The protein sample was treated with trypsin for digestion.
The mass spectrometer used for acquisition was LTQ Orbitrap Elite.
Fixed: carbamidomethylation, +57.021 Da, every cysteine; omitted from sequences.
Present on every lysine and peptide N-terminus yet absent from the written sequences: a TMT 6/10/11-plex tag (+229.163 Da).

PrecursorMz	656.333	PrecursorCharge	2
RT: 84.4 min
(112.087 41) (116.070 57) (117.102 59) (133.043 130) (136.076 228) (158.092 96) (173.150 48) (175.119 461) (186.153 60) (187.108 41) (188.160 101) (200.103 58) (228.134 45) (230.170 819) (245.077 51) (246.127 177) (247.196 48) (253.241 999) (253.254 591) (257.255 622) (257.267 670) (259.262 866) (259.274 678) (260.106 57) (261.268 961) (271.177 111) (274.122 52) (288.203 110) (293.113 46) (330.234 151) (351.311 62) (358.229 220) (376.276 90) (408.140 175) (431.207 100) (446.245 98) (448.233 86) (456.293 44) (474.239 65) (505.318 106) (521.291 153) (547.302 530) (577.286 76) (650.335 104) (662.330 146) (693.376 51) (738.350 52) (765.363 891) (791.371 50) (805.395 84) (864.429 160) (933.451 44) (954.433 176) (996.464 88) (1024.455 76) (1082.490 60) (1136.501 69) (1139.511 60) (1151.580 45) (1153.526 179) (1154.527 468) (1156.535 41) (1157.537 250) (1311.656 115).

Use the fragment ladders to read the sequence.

In neutral form, the 2+ precursor at m/z 656.333 has a mass of 1310.651 Da.

The y-ion series, read from the C-terminus, with a start of 19.018 (water plus a proton):
y1 175.119: +156.101 = R
y2 288.203: +113.084 = L/I
y3 448.233: +160.030 = C(+57.02)
y4 547.302: +99.069 = V
y5 662.330: +115.028 = D
y6 791.371: +129.041 = E
y7 954.433: +163.062 = Y
Mass difference, last y ion to MH+: 357.23 = Q with the terminal +229.16

For the b series, read from the N-terminus and start from a proton (1.007):
b1 358.229: +357.222 = Q with the terminal +229.16
b2 521.291: +163.062 = Y
b3 650.335: +129.044 = E
b4 765.363: +115.028 = D
b5 864.429: +99.066 = V
b6 1024.455: +160.026 = C(+57.02)
MH+ - H2O - last b ion: 269.19 = a mass that would fit L/I + R

The match is the peptide QYEDVCIR. Its calculated mass is 1310.649 Da. The steps do not tell L from I, so the letters chosen there are not shown by the ladders.

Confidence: 99%
Ion assignments:
b4 765.363
cleaved tag 230.170
y4 547.302
y1 175.119
immonium Y 136.076
b1 358.229
y7 954.433
int(YED) 408.140
b5 864.429
b2 521.291
a1 330.234
y5 662.330
immonium C(cam) 133.043
precursor 1311.656
y2-NH3 271.177
y2 288.203
b3 650.335
y3-NH3 431.207
y1-NH3 158.092
a6 996.464
y3 448.233
b6 1024.455
y6 791.371
immonium R-NH3 112.087